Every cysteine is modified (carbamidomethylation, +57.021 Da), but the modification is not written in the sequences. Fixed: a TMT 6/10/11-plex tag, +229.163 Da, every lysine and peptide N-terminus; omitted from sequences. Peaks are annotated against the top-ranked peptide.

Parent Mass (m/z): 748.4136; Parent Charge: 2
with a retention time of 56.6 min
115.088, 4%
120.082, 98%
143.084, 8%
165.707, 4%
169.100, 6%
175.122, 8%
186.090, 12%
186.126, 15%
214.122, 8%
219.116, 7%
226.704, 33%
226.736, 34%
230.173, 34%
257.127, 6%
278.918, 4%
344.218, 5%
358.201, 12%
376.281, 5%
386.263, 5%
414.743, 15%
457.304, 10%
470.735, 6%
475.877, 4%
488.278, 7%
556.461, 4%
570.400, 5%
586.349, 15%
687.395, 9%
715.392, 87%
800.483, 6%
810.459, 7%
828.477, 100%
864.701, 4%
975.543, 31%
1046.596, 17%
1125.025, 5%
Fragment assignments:
115.088,internal-AA-CO
120.082,immonium F
143.084,internal-AA
186.090,internal-AN
186.126,internal-NV-CO
214.122,internal-NV
219.116,internal-FA
230.173,cleaved tag
257.127,internal-AAN
344.218,b(1)
457.304,b(2)
586.349,b(3)
687.395,a(4)
715.392,b(4)
800.483,a(5)
810.459,b(5)-H2O
828.477,b(5)
975.543,b(6)
1046.596,b(7)
First choice: NIEELFAANVF
Probability correct: 0.99
PTMs: only the fixed ones
Calculated monoisotopic mass: 1494.7921 Da
Precursor error: +13.7 ppm
Residues whose order the peaks leave open: A8-F11

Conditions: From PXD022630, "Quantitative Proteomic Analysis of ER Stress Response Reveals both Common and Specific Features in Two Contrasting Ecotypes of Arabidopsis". Taxon: Arabidopsis thaliana. Experimental condition: material: whole seedlings. Digestion of the proteins employed trypsin. Data were collected with HCD fragmentation on Q Exactive.